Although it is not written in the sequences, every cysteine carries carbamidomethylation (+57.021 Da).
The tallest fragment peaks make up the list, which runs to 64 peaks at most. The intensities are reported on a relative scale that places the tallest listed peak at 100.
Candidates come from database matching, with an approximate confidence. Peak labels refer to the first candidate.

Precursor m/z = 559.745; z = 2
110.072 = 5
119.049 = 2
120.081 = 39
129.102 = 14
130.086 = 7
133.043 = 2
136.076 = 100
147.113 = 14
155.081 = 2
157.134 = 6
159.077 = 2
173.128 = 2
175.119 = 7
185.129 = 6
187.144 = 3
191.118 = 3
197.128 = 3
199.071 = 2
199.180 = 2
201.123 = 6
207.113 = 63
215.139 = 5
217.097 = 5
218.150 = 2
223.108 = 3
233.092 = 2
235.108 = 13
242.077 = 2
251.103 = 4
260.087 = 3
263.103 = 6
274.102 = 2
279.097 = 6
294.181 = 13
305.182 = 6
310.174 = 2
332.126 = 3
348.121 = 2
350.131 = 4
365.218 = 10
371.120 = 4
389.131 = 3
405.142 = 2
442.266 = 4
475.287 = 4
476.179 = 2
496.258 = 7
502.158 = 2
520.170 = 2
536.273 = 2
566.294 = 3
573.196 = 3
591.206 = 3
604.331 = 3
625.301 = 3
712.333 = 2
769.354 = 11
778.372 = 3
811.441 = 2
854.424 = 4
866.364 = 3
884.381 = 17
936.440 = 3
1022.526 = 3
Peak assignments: 147.113: y1 +K; 294.181: y2 +F; 365.218: y3 +A; 496.258: y4 +M; 625.301: y5 +E; 712.333: y6 +S; 769.354: y7 +G; 884.381: y8 +D; 235.108: b2 +AY; 350.131: b3 +D; 129.102: y1-H2O; 130.086: y1-NH3; 866.364: y8-H2O; 217.097: b2-H2O; 332.126: b3-H2O; 476.179: b5-H2O; 207.113: a2; 242.077: int. DGS-H2O; 251.103: int. YD-CO; 260.087: int. DGS; 274.102: int. GSE; 279.097: int. YD; 348.121: int. SEM; 389.131: int. DGSE; 405.142: int. GSEM; 120.081: Imm-F; 136.076: Imm-Y
Best match: AYDGSEMAFK
How sure: secure
Calculated monoisotopic mass: 1117.4750 Da | Bonds covered: 8 of 9 | Precursor neutral mass: 1117.475 Da

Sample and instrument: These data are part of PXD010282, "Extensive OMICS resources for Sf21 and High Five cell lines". Organisms in this study: Spodoptera frugiperda and Trichoplusia ni. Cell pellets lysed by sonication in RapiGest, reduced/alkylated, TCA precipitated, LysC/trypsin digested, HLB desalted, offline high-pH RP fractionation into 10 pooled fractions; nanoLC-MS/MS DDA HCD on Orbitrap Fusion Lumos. Sample conditions: strain: Sf21; material: cells; extract: tryptic peptides, high pH reversed-phase prefractionated; method: MaxQuant Andromeda peak list, HCD FTMS. Peptides were generated by digestion with trypsin. Fragment peaks have been charge-reduced to 1+ wherever their charge could be determined.